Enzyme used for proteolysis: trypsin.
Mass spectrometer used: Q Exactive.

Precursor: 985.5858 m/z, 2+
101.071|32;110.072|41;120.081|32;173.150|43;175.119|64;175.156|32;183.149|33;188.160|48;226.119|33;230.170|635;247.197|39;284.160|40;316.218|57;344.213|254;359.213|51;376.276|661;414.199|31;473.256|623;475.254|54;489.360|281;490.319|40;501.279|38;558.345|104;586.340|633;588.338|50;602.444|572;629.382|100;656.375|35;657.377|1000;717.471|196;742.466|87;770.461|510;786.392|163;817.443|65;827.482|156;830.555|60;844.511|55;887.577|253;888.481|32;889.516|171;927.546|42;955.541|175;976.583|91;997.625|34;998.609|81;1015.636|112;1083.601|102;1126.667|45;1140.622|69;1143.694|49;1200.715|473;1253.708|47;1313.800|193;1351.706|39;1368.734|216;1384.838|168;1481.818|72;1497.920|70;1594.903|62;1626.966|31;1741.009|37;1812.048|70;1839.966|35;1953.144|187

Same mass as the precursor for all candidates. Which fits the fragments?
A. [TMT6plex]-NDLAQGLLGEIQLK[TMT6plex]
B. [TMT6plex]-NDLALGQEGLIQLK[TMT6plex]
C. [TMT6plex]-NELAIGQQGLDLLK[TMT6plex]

The answer is C.

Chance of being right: 0.99
Marked peaks: 376.276 y1, 489.360 y2, 602.444 y3, 717.471 y4, 830.555 y5, 887.577 y6, 1015.636 y7, 1143.694 y8, 1200.715 y9, 1313.800 y10, 1384.838 y11, 1497.920 y12, 1626.966 y13, 344.213 b1, 473.256 b2, 586.340 b3, 657.377 b4, 770.461 b5, 827.482 b6, 955.541 b7, 1083.601 b8, 1140.622 b9, 1253.708 b10, 1368.734 b11, 1481.818 b12, 1594.903 b13, 997.625 y7-H2O, 998.609 y7-NH3, 1126.667 y8-NH3, 1351.706 b11-NH3, 316.218 a1, 558.345 a3, 629.382 a4, 742.466 a5, 927.546 a7, 976.583 precursor-H2O++, 414.199 internal QGLD, 101.071 immonium Q, 230.170 tag ion